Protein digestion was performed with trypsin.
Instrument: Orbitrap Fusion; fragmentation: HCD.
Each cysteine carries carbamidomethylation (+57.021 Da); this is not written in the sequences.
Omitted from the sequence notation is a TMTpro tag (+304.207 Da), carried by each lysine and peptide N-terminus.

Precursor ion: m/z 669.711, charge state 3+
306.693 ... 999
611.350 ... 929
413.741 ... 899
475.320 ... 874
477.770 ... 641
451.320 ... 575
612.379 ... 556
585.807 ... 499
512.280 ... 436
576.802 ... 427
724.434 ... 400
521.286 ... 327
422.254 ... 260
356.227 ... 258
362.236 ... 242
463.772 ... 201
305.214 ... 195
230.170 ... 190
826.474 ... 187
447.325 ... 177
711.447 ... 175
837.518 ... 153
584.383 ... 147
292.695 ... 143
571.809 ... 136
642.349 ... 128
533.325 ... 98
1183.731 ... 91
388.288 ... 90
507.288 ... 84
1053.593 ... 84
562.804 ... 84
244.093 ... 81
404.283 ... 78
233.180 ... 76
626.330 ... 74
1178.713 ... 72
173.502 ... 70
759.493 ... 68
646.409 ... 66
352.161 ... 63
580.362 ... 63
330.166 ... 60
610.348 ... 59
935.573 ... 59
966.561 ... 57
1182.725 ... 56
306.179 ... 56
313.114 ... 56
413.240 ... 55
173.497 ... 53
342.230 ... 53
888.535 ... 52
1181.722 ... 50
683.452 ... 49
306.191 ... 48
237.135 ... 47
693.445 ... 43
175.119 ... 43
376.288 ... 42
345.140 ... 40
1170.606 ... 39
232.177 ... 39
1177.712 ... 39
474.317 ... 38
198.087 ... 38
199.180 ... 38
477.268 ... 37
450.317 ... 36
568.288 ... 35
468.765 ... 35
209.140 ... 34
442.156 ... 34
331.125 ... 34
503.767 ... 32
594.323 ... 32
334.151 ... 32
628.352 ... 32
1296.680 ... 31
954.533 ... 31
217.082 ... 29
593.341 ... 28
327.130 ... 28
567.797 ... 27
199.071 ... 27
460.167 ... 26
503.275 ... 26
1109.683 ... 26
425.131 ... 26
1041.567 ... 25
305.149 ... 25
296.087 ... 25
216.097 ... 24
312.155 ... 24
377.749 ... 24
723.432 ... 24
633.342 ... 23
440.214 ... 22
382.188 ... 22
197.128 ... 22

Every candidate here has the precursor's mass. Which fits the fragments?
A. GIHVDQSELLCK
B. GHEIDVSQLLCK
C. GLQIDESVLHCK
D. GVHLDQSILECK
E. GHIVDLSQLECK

Result: A, GIHVDQSELLCK. b and y ions with a match: 23 for A, 9 for B, 5 for C, 15 for D and 11 for E.

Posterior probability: 99%
Ions assigned:
198.087	int(QS-H2O)
199.071	int(SE-H2O)
209.140	int(HV-CO)
216.097	int(QS)
217.082	int(SE)
237.135	int(HV)
244.093	int(DQ)
305.214	whole tag
306.179	y2^2+
306.693	b3^2+
312.155	int(SEL-H2O)
313.114	int(DQS-H2O)
327.130	int(QSE-H2O)
330.166	int(SEL)
331.125	int(DQS)
345.140	int(QSE)
352.161	int(HVD)
356.227	b4^2+
362.236	b1
413.741	b5^2+
447.325	a2
451.320	y1
460.167	int(DQSE)
468.765	b6-H2O^2+
475.320	b2
477.770	b6^2+
512.280	b7-H2O^2+
521.286	b7^2+
576.802	b8-H2O^2+
584.383	a3
585.807	b8^2+
593.341	y2-H2O
594.323	y2-NH3
611.350	y2
612.379	b3
633.342	b9-H2O^2+
642.349	b9^2+
683.452	a4
711.447	b4
724.434	y3
826.474	b5
837.518	y4
954.533	b6
966.561	y5
1041.567	b7
1053.593	y6
1170.606	b8
1296.680	y8